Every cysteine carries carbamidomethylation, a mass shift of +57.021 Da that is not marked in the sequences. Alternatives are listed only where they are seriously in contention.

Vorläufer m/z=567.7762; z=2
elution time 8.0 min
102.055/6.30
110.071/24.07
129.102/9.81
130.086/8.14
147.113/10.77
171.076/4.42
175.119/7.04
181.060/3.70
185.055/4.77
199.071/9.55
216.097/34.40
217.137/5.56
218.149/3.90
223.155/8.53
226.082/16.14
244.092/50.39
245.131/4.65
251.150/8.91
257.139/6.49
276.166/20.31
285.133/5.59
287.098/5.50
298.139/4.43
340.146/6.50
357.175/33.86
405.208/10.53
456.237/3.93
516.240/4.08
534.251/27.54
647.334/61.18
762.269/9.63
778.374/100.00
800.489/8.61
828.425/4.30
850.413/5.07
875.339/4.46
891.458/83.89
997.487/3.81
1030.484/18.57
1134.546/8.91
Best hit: NELMLEETR, almost certain
PTMs: none
Formula: C46H79N13O18S
Error: -0.7 ppm
Backbone bonds with an ion: 7 of 8
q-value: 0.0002
Observed mass: 1133.538 Da
Order not shown by the fragments: N1-E2
Identified fragments: 778.374 = y6 | 891.458 = y7 | 647.334 = y5 | 244.092 = b2 | 216.097 = a2 | 357.175 = b3 | 534.251 = y4 | 276.166 = y2 | 226.082 = b2-H2O | 405.208 = y3 | 1134.546 = parent | 175.119 = y1 | 340.146 = b3-NH3 | 102.055 = immonium E | 217.137 = internal LM-CO | 245.131 = internal LM | 516.240 = y4-H2O

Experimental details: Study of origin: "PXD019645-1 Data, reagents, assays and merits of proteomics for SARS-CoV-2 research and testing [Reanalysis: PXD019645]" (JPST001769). The digestion used trypsin. The peptides were measured on Orbitrap Fusion Lumos.